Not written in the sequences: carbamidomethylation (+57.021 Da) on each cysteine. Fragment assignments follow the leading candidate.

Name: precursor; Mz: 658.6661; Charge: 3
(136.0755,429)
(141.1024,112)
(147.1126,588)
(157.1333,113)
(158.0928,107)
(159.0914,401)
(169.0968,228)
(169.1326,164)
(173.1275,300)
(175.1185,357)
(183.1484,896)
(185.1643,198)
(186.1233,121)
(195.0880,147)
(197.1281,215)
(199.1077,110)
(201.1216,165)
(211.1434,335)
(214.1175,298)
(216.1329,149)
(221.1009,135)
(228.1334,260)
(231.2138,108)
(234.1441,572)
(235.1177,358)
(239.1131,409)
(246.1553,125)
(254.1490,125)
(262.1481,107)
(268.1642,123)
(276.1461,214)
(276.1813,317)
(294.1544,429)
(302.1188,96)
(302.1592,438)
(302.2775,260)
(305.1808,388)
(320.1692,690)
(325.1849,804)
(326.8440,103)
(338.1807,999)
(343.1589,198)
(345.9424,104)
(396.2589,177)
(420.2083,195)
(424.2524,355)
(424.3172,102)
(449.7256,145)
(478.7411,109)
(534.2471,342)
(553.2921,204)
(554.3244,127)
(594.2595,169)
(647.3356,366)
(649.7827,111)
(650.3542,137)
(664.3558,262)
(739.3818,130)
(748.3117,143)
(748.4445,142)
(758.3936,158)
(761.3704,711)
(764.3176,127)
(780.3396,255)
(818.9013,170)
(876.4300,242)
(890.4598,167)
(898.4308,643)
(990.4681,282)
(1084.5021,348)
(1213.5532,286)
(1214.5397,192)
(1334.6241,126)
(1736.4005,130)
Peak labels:
y1 +K 147.1126
y2 +S 234.1441
y3 +A 305.1808
y4 +D 420.2083
y5 +N 534.2471
y6 +I 647.3356
y7 +N 761.3704
y8 +H 898.4308
y8^2 449.7256
y9 +W 1084.5021
y10 +E 1213.5532
y14^2 818.9013
b2 +VT 201.1216
b3 +H 338.1807
b8 890.4598
y2-H2O 216.1329
b3-H2O 320.1692
a2 173.1275
int PIN 325.1849
int NVE 343.1589
int PINV 424.2524
int PINVE 553.2921
imm(W) 159.0914
Candidates:
1. VTHPINVEWHNINDASK - 0.99
Chemical formula: C87H132N26O27; Matched intensity: 46%; Protein: Heat shock protein 110 (PF3D7_0708800, Q8IC01); Protein's organism: Plasmodium falciparum; Precursor neutral mass: 1972.976 Da; Stretches of unproven order: V1-T2, P4-V7

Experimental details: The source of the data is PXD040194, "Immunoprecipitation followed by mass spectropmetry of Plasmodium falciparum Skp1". The biological source of the sample is Plasmodium falciparum 3D7. Protein digestion was performed with trypsin. Fragmentation was carried out by HCD, with Q Exactive HF as the instrument.